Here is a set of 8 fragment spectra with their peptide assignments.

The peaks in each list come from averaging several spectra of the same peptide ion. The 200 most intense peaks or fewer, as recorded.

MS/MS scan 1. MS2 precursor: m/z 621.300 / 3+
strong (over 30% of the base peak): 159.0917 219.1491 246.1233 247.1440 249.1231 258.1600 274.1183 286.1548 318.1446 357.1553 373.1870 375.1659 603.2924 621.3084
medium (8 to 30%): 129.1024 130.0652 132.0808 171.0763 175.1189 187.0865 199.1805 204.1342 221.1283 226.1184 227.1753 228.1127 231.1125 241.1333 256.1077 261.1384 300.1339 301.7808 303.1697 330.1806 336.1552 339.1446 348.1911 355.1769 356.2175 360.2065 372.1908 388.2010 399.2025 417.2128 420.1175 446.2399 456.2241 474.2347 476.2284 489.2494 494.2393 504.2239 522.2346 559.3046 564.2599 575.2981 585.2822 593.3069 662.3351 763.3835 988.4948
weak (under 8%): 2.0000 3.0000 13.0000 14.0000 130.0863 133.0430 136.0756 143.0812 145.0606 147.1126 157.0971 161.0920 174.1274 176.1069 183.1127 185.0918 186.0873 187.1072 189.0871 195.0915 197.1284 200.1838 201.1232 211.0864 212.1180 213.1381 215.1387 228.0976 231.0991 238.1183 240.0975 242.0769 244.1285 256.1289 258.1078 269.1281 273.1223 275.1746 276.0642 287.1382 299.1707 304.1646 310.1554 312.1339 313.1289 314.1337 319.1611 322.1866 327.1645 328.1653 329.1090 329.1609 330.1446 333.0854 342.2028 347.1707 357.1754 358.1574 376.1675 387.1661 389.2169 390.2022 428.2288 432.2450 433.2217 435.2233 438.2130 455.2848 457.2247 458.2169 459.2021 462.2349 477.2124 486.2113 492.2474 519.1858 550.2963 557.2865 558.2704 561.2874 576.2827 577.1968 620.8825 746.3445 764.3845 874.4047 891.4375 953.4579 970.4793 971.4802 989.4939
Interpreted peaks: y1-H2O 129.10 | y1-NH3 130.09 | imm(C(cam)) 133.04 | y1 147.11 | y2-NH3 187.11 | a2 199.18 | a2 isotope 200.18 | y2 204.13 | b2 227.18 | y3 319.16 | b3 356.22 | y7-H2O++ 373.19 | y4 432.25 | b4 455.28 | y5 561.29 | p+++ 621.31 | y6 662.34 | y7 763.38 | y7 isotope 764.38 | b8 874.40 | y8 891.44 | y9-H2O 970.48 | y9-H2O isotope 971.48 | y9 988.49 | y9 isotope 989.49
Best hit: ILEVSGC(cam)DPQTTELDGK (prob. 90%)
Mods: carbamidomethylation on C7 | Elemental formula: C77H128N20O31S | From protein: Phosphoribosylformylglycinamidine cyclo-ligase (purM, P08178)

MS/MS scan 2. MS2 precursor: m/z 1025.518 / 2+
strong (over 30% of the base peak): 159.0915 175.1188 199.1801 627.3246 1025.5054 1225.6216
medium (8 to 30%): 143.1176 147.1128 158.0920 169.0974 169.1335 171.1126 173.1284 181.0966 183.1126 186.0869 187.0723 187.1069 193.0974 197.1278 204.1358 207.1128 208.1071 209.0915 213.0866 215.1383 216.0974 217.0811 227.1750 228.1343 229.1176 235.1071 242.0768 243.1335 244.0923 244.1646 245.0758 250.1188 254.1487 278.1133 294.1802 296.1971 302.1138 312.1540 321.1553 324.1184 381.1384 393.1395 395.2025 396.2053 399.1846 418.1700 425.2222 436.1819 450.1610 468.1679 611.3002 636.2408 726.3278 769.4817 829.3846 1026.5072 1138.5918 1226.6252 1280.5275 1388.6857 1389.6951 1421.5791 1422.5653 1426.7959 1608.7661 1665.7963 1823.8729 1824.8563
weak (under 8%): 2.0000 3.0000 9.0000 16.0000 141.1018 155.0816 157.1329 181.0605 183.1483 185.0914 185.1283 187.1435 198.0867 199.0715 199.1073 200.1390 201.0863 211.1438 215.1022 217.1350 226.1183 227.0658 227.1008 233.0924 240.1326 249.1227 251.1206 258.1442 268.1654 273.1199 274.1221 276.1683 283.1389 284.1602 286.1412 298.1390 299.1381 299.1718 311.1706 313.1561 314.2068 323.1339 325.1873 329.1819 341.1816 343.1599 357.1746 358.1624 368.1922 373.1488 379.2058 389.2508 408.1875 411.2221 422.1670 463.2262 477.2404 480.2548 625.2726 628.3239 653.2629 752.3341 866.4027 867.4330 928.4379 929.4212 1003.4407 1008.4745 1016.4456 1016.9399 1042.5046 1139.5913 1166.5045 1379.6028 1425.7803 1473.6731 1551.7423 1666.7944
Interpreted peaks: y1-NH3 158.09 | y1 175.12 | internal-AGG 186.09 | internal-SAG-H2O 198.09 | a2 199.18 | internal-SAG 216.10 | b2 227.18 | internal-SAGG 273.12 | internal-GGY 278.11 | internal-PVS 284.16 | b3-H2O 296.20 | b3 314.21 | internal-ISAG 329.18 | y3 379.21 | internal-PVSD 399.18 | y4-NH3 463.23 | y4 480.25 | y5 627.32 | y5 isotope 628.32 | y7 829.38 | y9-NH3 1008.47 | p++ 1025.51 | y10 1138.59 | y10 isotope 1139.59 | y11 1225.62 | y11 isotope 1226.63 | y12 1388.69 | y12 isotope 1389.70 | y13 1551.74 | y14 1608.77 | y15 1665.80 | y15 isotope 1666.79 | y17 1823.87 | y17 isotope 1824.86
Best hit: IISAGGYYSLPVSDFTGFR (prob. 99%)
Mods: none | Elemental formula: C96H140N22O28

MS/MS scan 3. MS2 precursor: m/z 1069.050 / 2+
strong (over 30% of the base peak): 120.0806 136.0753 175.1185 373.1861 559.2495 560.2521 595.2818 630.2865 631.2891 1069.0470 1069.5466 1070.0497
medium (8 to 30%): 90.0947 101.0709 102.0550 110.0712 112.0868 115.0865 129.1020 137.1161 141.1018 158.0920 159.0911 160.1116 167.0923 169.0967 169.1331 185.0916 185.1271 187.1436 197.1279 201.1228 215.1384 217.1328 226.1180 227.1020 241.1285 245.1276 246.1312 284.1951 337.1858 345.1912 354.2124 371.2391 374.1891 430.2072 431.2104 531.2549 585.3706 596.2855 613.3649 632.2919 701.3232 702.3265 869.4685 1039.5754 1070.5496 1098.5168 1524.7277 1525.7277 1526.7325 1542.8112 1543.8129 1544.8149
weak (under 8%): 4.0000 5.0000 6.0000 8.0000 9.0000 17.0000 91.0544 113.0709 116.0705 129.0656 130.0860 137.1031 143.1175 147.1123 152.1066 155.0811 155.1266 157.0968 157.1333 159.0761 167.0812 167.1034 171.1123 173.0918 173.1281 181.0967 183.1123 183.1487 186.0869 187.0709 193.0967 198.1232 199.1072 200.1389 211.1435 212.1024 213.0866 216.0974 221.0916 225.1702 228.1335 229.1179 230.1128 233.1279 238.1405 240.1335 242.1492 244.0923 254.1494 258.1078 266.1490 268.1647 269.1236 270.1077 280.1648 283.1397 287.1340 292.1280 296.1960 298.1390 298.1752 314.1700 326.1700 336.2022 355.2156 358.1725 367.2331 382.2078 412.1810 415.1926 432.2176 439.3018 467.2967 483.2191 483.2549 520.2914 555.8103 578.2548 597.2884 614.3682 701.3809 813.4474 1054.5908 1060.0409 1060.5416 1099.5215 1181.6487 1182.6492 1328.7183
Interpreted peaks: imm(E) 102.06 | imm(R-NH3) 112.09 | imm(F) 120.08 | imm(Y) 136.08 | y1-NH3 158.09 | y1 175.12 | a2 187.14 | b2-H2O 197.13 | b2 215.14 | internal-GAE 258.11 | internal-PSL-H2O 280.16 | y2-NH3 287.13 | internal-YGA 292.13 | internal-PSL 298.18 | internal-LEA 314.17 | b3-NH3 354.21 | b3-NH3 isotope 355.22 | y3-NH3 358.17 | b3 371.24 | y4-NH3 415.19 | b4-NH3 467.30 | b9++ 520.29 | b10++ 555.81 | y5-NH3 578.25 | a5 585.37 | y5 595.28 | y5 isotope 596.29 | y5 2nd isotope 597.29 | b5 613.36 | b5 isotope 614.37 | b9 1039.58 | p-H2O++ 1060.04 | p-H2O++ isotope 1060.54 | p++ 1069.05 | p++ isotope 1069.55 | p++ 2nd isotope 1070.05 | p++ 3rd isotope 1070.55 | y10 1098.52 | y10 isotope 1099.52 | b11 1181.65 | b11 isotope 1182.65 | b12 1328.72 | y14 1524.73 | y14 isotope 1525.73 | y14 2nd isotope 1526.73 | b14 1542.81 | b14 isotope 1543.81 | b14 2nd isotope 1544.81
Best hit: ITRIEPSLEAAFVDYGAER (prob. 90%)
Mods: none | Elemental formula: C95H149N25O31 | From protein: Ribonuclease E (rne, P21513)

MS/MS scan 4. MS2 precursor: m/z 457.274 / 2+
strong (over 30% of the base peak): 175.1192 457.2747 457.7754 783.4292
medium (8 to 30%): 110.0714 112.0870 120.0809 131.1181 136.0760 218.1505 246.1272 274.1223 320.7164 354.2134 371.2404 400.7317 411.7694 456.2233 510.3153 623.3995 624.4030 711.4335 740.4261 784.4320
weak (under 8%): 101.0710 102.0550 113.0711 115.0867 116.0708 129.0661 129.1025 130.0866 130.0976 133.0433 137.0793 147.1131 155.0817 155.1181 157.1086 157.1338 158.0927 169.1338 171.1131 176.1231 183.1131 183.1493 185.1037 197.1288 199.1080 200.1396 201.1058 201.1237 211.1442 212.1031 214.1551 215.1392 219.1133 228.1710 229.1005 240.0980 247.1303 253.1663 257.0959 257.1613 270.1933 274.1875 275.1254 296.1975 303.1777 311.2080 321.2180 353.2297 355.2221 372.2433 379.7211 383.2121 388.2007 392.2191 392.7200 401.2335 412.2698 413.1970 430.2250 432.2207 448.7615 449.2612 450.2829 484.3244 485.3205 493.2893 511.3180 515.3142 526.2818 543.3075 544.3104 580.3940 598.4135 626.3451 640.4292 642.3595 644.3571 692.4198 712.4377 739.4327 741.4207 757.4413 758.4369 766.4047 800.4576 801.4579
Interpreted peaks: imm(R-NH3) 112.09 | imm(C(cam)) 133.04 | y1-H2O 157.11 | y1-NH3 158.09 | internal-PV-CO 169.13 | y1 175.12 | y1 isotope 176.12 | internal-PV 197.13 | a2 246.13 | a2 isotope 247.13 | y2-NH3 257.16 | internal-LR 270.19 | b2 274.12 | y2 274.19 | b2 isotope 275.13 | y5++ 320.72 | y5++ isotope 321.22 | y3-H2O 353.23 | y3-NH3 354.21 | y3-NH3 isotope 355.22 | y3 371.24 | y3 isotope 372.24 | y6-NH3++ 392.22 | y6-NH3++ isotope 392.72 | y6++ 400.73 | y6++ isotope 401.23 | internal-C(cam)LR 430.23 | p-NH3++ 448.76 | p-NH3++ isotope 449.26 | p++ 457.27 | p++ isotope 457.78 | y4-NH3 510.32 | y4-NH3 isotope 511.32 | a4 515.31 | b4-NH3 526.28 | b4 543.31 | b4 isotope 544.31 | y5-NH3 623.40 | y5-NH3 isotope 624.40 | y5 640.43 | a6 711.43 | a6 isotope 712.44 | b6 739.43 | y6-NH3 783.43 | y6-NH3 isotope 784.43 | y6 800.46 | y6 isotope 801.46
Best hit: IC(cam)LRPVR (prob. 99%)
Mods: carbamidomethylation on C2 | Elemental formula: C39H72N14O9S | From protein: Isocitrate dehydrogenase [NADP] (icd, P08200)

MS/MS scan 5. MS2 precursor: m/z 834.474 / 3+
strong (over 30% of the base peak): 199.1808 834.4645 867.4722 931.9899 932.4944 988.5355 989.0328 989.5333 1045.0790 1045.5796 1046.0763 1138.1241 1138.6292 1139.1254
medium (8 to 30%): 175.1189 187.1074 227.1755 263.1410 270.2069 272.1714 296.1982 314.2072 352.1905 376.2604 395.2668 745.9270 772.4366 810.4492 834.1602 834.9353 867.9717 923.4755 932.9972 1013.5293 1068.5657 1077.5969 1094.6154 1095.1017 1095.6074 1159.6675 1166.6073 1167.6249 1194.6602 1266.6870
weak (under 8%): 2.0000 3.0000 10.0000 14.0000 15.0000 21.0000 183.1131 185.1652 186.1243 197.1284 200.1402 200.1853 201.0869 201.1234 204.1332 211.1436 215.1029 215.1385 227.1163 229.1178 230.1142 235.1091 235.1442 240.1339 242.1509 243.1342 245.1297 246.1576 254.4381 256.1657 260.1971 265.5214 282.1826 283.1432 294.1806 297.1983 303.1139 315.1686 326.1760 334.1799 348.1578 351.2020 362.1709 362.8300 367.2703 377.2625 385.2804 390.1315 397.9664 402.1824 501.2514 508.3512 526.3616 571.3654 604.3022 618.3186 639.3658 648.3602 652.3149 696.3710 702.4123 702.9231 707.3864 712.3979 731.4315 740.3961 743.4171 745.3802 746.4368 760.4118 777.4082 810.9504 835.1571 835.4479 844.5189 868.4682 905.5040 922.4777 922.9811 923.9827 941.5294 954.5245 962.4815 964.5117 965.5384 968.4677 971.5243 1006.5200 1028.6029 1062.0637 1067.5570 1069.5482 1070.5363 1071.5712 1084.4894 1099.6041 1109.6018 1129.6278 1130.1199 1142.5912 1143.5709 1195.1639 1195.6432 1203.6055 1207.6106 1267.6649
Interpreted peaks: y1 175.12 | internal-LS-H2O 183.11 | internal-SV 187.11 | a2 199.18 | a2 isotope 200.19 | internal-LS 201.12 | internal-LE-CO 215.14 | b2 227.18 | internal-FS 235.11 | internal-GAL 242.15 | internal-LE 243.13 | b3-H2O 296.20 | b3-H2O isotope 297.20 | b3 314.21 | b4-H2O 395.27 | b5-H2O 508.35 | b5 526.36 | y13++ 702.41 | y13++ isotope 702.92 | y6 707.39 | y14++ 745.93 | y14++ isotope 746.44 | y15++ 810.45 | y15++ isotope 810.95 | y16++ 867.47 | y16++ isotope 867.97 | y16++ 2nd isotope 868.47 | y17-H2O++ 922.98 | y17-NH3++ 923.48 | y17-NH3++ isotope 923.98 | y17++ 931.99 | y17++ isotope 932.49 | y17++ 2nd isotope 933.00 | y18++ 988.54 | y18++ isotope 989.03 | y18++ 2nd isotope 989.53 | y19++ 1045.08 | y19++ isotope 1045.58 | y19++ 2nd isotope 1046.08 | y20++ 1094.62 | y20++ isotope 1095.10 | y20++ 2nd isotope 1095.61 | y21-NH3++ 1129.63 | y21-NH3++ isotope 1130.12 | y21++ 1138.12 | y21++ isotope 1138.63 | y21++ 2nd isotope 1139.13 | y22++ 1194.66 | y22++ isotope 1195.16
Best hit: ILSVLLENESGALSRVIGLFSQR (prob. 99%)
Mods: none | Elemental formula: C111H189N31O34 | From protein: Acetolactate synthase isozyme 3 small subunit (ilvH, P00894)

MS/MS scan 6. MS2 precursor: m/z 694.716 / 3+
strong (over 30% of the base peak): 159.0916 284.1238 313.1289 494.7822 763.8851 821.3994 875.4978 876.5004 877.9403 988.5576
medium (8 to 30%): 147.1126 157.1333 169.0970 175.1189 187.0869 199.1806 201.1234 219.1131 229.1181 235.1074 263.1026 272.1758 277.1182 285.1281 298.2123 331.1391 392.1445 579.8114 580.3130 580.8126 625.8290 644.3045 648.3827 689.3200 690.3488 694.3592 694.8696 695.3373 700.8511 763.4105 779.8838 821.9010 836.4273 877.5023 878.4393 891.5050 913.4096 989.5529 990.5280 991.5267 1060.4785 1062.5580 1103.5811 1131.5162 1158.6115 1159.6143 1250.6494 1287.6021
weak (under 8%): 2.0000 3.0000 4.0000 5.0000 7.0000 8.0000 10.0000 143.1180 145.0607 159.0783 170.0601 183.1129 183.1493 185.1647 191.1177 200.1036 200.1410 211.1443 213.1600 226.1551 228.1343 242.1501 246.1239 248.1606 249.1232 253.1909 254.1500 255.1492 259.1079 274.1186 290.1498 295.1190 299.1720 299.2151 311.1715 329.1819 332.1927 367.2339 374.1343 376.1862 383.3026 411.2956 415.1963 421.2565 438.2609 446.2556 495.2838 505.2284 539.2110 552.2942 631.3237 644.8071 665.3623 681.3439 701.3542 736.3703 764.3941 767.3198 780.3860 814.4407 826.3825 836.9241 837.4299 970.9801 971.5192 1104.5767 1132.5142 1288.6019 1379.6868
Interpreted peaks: y1 147.11 | a2 157.13 | b3 298.21 | b3 isotope 299.22 | y3 332.19 | a4 383.30 | b4 411.30 | y13++ 644.30 | y13++ isotope 644.81 | y7 689.32 | y14++ 700.85 | y14++ isotope 701.35 | y15++ 736.37 | y16++ 779.88 | y16++ isotope 780.39 | y8 826.38 | y17++ 836.43 | y17++ isotope 836.92 | y17++ 2nd isotope 837.43 | y9 913.41 | y10 1060.48 | y11 1131.52 | y11 isotope 1132.51 | y13 1287.60 | y13 isotope 1288.60
Best hit: IALILSAIGVAFSHGANDGQK (prob. 90%)
Mods: none | Elemental formula: C93H152N26O28 | From protein: Low-affinity inorganic phosphate transporter PitA (pitA, P0AFJ7)

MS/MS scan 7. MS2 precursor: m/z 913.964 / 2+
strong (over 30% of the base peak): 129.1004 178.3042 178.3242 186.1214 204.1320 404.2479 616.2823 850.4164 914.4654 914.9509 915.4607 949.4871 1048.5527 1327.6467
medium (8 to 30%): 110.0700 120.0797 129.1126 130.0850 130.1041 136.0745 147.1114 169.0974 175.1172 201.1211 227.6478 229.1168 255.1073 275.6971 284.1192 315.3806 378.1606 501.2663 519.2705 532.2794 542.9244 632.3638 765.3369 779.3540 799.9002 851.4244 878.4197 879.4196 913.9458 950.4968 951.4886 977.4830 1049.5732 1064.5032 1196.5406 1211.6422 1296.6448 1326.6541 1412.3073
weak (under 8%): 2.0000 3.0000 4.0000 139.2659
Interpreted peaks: y1-H2O 129.10 | y1-NH3 130.09 | y1-H2O isotope 130.10 | imm(Y) 136.07 | y1 147.11 | y2-H2O 186.12 | a2 201.12 | y2 204.13 | b2 229.12 | internal-DYV 378.16 | y4 404.25 | b5 501.27 | y5 519.27 | b6 616.28 | y6 632.36 | b7 779.35 | y15++ 799.90 | y8 850.42 | y8 isotope 851.42 | b8 878.42 | b8 isotope 879.42 | p++ 913.95 | y9 949.49 | y9 isotope 950.50 | y9 2nd isotope 951.49 | b9 977.48 | y10 1048.55 | y10 isotope 1049.57 | b10 1064.50 | y11 1211.64 | y12 1326.65 | y12 isotope 1327.65
Best hit: IDSGKDYVVSMLDSLGK (prob. 99%)
Mods: none | Elemental formula: C79H131N19O28S | From protein: Cytosol non-specific dipeptidase (pepD, P15288)

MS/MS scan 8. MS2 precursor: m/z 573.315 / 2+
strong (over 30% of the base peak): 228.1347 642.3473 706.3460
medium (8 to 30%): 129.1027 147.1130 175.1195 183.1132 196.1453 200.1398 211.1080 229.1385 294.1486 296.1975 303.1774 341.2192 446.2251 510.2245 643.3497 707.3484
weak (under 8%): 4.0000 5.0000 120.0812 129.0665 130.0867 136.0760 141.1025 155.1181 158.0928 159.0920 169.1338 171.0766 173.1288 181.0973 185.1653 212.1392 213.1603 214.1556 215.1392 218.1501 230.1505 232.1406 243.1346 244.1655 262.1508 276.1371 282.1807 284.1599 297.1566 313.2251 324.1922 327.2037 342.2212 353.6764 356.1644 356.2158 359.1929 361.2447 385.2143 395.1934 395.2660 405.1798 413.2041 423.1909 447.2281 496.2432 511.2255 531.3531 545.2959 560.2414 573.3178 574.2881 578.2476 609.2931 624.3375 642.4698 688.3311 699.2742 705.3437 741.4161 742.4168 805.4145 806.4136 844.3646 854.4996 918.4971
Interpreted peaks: y1-H2O 129.10 | y1-NH3 130.09 | y1 147.11 | internal-IV-CO 185.17 | a2 200.14 | b2-NH3 211.11 | internal-IV 213.16 | b2 228.13 | b2 isotope 229.14 | y2-CH4SO 230.15 | y2-H2O 276.14 | internal-PVS 284.16 | y2 294.15 | internal-VPV 296.20 | a3 313.23 | b3-NH3 324.19 | internal-NIV 327.20 | b3 341.22 | b3 isotope 342.22 | y6++ 353.68 | y3-CH4SO 359.19 | y3-H2O 405.18 | internal-PVSE 413.20 | y3 423.19 | y4-CH4SO 446.23 | y4-CH4SO isotope 447.23 | y4 510.22 | y4 isotope 511.23 | y5-CH4SO 545.30 | internal-PVSEM(ox) 560.24 | p++ 573.32 | y5 609.29 | y6-CH4SO 642.35 | y6-CH4SO isotope 643.35 | y6-H2O 688.33 | y6 706.35 | y6 isotope 707.35 | y7-CH4SO 741.42 | y7-CH4SO isotope 742.42 | y7 805.41 | y7 isotope 806.41 | y8-CH4SO 854.50 | y8 918.50
Best hit: INIVPVSEM(ox)K (prob. 99%)
Mods: oxidation on M9 | Elemental formula: C50H88N12O16S

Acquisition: Species: Escherichia coli. Fragmentation mode: HCD.